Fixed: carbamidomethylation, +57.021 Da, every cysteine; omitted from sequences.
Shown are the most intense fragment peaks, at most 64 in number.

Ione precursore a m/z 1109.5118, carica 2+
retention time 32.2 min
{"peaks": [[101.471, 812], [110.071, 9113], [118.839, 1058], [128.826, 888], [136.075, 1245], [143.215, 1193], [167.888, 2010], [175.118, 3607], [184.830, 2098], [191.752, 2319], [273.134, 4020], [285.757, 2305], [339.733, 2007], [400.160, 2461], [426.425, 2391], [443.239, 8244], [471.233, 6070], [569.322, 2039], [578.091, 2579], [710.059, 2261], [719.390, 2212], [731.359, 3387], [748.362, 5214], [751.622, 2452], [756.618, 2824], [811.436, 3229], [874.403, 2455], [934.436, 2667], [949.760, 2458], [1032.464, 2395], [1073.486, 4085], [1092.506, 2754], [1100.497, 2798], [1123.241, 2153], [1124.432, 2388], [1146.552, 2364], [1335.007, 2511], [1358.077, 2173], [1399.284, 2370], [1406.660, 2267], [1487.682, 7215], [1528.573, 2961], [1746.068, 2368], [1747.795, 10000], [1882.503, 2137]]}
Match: VAYHPYPEDYGDIEIGSHR
Match confidence: good
Precursor error: -1.6 ppm
Bonds covered: 6 of 18
Order not fixed by the main ion series: V1-H4, P5-Y6, P7-D9, Y10-D12, I13-E14, I15-H18
Fragment assignments: 110.071 [immonium H] | 136.075 [immonium Y] | 175.118 [y1] | 443.239 [a4] | 471.233 [b4] | 569.322 [y5] | 731.359 [b6] | 811.436 [y7] | 874.403 [y15(2+)] | 1100.497 [parent-18(2+)] | 1146.552 [y10] | 1487.682 [y13] | 1747.795 [y15]

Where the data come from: Experimental condition: run type: standard. The fragments were produced by HCD. Source: synthetic peptides.